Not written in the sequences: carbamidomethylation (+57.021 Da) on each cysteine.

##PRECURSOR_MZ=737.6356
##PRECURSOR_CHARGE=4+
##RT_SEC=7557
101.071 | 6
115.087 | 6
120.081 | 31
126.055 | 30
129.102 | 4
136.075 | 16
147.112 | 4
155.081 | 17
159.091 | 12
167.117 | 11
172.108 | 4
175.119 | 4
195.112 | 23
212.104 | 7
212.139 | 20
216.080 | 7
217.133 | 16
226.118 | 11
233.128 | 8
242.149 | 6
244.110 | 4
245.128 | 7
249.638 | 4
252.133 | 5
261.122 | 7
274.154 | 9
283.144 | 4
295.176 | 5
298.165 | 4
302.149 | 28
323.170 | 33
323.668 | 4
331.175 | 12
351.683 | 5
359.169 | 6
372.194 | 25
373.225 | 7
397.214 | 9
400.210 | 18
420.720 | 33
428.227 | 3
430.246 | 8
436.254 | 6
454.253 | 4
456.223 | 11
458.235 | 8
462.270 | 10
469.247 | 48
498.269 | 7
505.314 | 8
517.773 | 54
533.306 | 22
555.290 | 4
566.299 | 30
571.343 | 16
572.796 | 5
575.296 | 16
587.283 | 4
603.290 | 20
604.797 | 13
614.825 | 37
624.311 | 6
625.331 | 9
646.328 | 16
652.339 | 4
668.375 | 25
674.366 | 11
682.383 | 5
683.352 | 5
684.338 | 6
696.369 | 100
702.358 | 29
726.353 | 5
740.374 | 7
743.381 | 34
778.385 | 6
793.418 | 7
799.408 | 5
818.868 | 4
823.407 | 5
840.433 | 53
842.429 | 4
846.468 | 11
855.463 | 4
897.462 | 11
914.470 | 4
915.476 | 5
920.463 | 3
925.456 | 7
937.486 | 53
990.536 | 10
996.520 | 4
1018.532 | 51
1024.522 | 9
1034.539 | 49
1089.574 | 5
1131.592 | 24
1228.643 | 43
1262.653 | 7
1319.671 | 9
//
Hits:
#1 YPPGPLAPPQPFGPGFVPPPPPPPYGPGR | 0.98
Modifications: none
Formula: C146H203N33O33
Error: -3.0 ppm
Backbone bonds with an ion: 15 of 28
Protein match: Submaxillary gland androgen-regulated protein 3B (SMR3B, P02814)
Measured neutral mass: 2946.513 Da
Order not shown by the fragments: Y1-P2, P3-L6, P9-Q10, P11-F12, P14-V17, P24-G28
Assignments: 101.071 is imm Q, 120.081 is imm F, 136.075 is imm Y, 155.081 is internal PG, 167.117 is internal PP-CO, 175.119 is y1, 195.112 is internal PP, 212.104 is internal GPG, 217.133 is internal PF-CO, 226.118 is internal PQ, 233.128 is a2, 245.128 is internal PF, 252.133 is internal PPG, 261.122 is b2, 302.149 is internal PFG, 323.170 is internal PPQ, 323.668 is y6++, 359.169 is internal FGPG, 372.194 is y7++, 420.720 is y8++, 436.254 is internal PGPLA, 456.223 is internal PFGPG, 462.270 is internal PPGPL, 469.247 is y9++, 498.269 is internal PGFVP, 517.773 is y10++, 533.306 is internal PPGPLA, 566.299 is y11++, 603.290 is internal PFGPGF, 614.825 is y12++, 624.311 is internal PPQPFG, 625.331 is b6, 646.328 is y6, 668.375 is a7, 696.369 is b7, 726.353 is y7-NH3, 743.381 is y7, 793.418 is b8, 823.407 is y8-NH3, 840.433 is y8, 920.463 is y9-NH3, 937.486 is y9, 990.536 is a10, 1018.532 is b10, 1034.539 is y10, 1131.592 is y11, 1228.643 is y12, 1262.653 is b12, 1319.671 is b13

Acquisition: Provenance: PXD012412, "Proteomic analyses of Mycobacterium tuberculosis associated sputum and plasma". The study covers Mycobacterium tuberculosis and Homo sapiens. Experimental condition: extract: FASP tryptic digest. The sample was digested using trypsin. Spectra were recorded on Q Exactive using HCD fragmentation.